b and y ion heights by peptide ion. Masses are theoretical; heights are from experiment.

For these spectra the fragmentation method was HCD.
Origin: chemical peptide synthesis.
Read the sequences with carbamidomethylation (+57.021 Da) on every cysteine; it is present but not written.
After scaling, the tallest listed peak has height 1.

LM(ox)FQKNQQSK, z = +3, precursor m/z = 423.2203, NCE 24
147.113   0.14 y1
234.145   0.08 y2
261.127   0.12 b2
362.203   0.04 y3
366.704   0.05 y6²⁺
430.733   0.04 y7²⁺
453.729   0.03 b7²⁺
490.262   0.03 y4
504.267   1.00 y8²⁺
517.758   0.02 b8²⁺
536.254   0.03 b4
577.785   0.76 y9²⁺
604.305   0.14 y5
732.400   0.13 y6

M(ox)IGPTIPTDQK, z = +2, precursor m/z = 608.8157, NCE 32
261.127   0.38 b2
275.171   0.10 y2
294.653   0.01 y5²⁺
318.148   0.24 b3
390.198   0.04 y3
415.201   0.01 b4
450.245   0.03 y8²⁺
478.756   0.01 y9²⁺
491.246   0.02 y4
516.249   0.02 b5
588.299   1.00 y5
629.333   0.04 b6
701.383   0.08 y6
802.430   0.04 y7
899.483   0.25 y8
956.505   0.54 y9
1069.589   0.03 y10

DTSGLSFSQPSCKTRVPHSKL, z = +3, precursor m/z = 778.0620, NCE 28
217.082   0.15 b2
260.197   0.03 y2
347.229   0.04 y3
361.135   0.12 b4
474.219   0.10 b5
561.251   0.05 b6
581.341   0.09 y5
613.345   0.01 y10²⁺
680.409   0.02 y6
705.388   0.34 y12²⁺
708.320   0.02 b7
769.417   0.07 y13²⁺
812.933   0.34 y14²⁺
886.467   0.34 y15²⁺
929.983   1.00 y16²⁺
937.558   0.02 y8
986.525   0.14 y17²⁺
993.479   0.06 b18²⁺
1015.036   0.28 y18²⁺
1036.995   0.02 b19²⁺
1058.552   0.31 y19²⁺
1409.768   0.06 y12

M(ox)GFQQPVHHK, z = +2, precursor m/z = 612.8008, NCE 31
147.113   0.07 y1
205.064   0.30 b2
284.172   0.38 y2
352.133   0.39 b3
421.231   0.29 y3
480.191   0.08 b4
520.299   0.07 y4
608.250   0.22 b5
617.352   1.00 y5
873.469   0.20 y7
941.430   0.08 b8

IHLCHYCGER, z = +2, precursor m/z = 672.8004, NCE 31
175.119   0.14 y1
251.150   0.91 b2
364.234   0.32 b3
411.172   0.10 y6²⁺
547.729   0.30 y8²⁺
616.258   1.00 y9²⁺
684.277   0.18 y5
821.336   0.28 y6
981.367   0.60 y7
1094.451   0.94 y8

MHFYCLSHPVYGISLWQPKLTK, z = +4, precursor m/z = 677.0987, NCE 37
147.113   0.16 y1
248.160   0.16 y2
269.107   1.00 b2
293.700   0.05 y5²⁺
361.245   0.19 y3
416.175   0.31 b3
450.769   0.02 y7²⁺
489.340   0.09 y4
498.222   0.04 b12³⁺
507.311   0.02 y8²⁺
538.726   0.14 b8²⁺
579.238   0.04 b4
586.392   0.79 y5
587.252   0.03 b9²⁺
636.786   0.10 b10²⁺
714.451   0.04 y6
718.318   0.06 b11²⁺
739.269   0.04 b5
746.829   0.19 b12²⁺
803.371   0.05 b13²⁺
846.887   0.05 b14²⁺
852.353   0.04 b6
900.530   0.14 y7
939.385   0.06 b7
1013.614   0.02 y8
1076.444   0.06 b8
1100.646   0.07 y9
1433.815   0.02 y12
1629.936   0.02 y14

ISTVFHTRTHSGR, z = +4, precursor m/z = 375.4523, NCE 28
175.119   0.02 y1
201.123   0.06 b2
232.140   0.01 y2
317.834   0.09 y8³⁺
319.172   0.02 y3
357.194   0.02 y6²⁺
366.857   0.14 y9³⁺
394.212   0.01 b10³⁺
399.879   0.14 y10³⁺
407.718   0.20 y7²⁺
433.562   0.14 y11³⁺
456.231   0.02 y4
462.573   0.30 y12³⁺
476.247   0.42 y8²⁺
549.781   1.00 y9²⁺
557.279   0.02 y5
590.815   0.04 b10²⁺
599.315   0.59 y10²⁺
649.839   0.06 y11²⁺

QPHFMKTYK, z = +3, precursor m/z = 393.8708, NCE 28
147.113   1.00 y1
310.176   0.49 y2
335.683   0.24 y5²⁺
409.217   0.72 y6²⁺
411.224   0.76 y3
477.747   0.59 y7²⁺
517.250   0.23 b8²⁺
526.273   0.19 y8²⁺
539.319   0.55 y4
670.359   0.49 y5
817.428   0.27 y6

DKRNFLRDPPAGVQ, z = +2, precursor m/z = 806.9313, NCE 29
147.076   0.03 y1
244.129   0.01 b2
246.145   0.01 y2
303.166   0.01 y3
400.230   0.02 b3
465.767   0.02 b7²⁺
471.256   0.04 y5
514.273   0.01 b4
523.281   0.07 b8²⁺
550.298   0.01 y10²⁺
568.309   1.00 y6
655.852   0.01 b11²⁺
683.336   0.01 y7
684.363   0.01 b12²⁺
685.370   0.04 y12²⁺
749.418   0.88 y13²⁺
774.426   0.01 b6
839.437   0.01 y8
930.527   0.10 b7
952.521   0.01 y9
1045.554   0.41 b8
1099.589   0.01 y10
1213.632   0.03 y11

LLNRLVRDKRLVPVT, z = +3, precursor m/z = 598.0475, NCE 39
120.066   0.62 y1
219.134   0.09 y2
227.175   0.30 b2
249.163   0.03 b4²⁺
316.187   0.34 y3
355.240   0.13 b6²⁺
433.290   0.27 b7²⁺
490.804   1.00 b8²⁺
554.851   0.10 b9²⁺
610.404   0.25 b5
632.902   0.22 b10²⁺
648.411   0.11 y11²⁺
689.444   0.12 b11²⁺
709.472   0.18 b6
738.978   0.10 b12²⁺
783.484   0.06 y13²⁺
787.504   0.07 b13²⁺
812.535   0.43 y7
927.562   0.10 y8
980.600   0.08 b8

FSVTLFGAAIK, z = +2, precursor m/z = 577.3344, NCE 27
147.113   0.13 y1
235.108   0.42 b2
260.197   0.10 y2
331.234   0.09 y3
334.176   0.05 b3
360.226   0.02 y7²⁺
402.271   0.04 y4
410.750   0.01 y8²⁺
435.224   0.11 b4
459.293   0.33 y5
460.284   0.08 y9²⁺
548.308   0.04 b5
606.361   0.74 y6
695.376   0.01 b6
719.445   0.46 y7
820.493   1.00 y8
894.472   0.01 b9
919.561   0.45 y9
1006.593   0.23 y10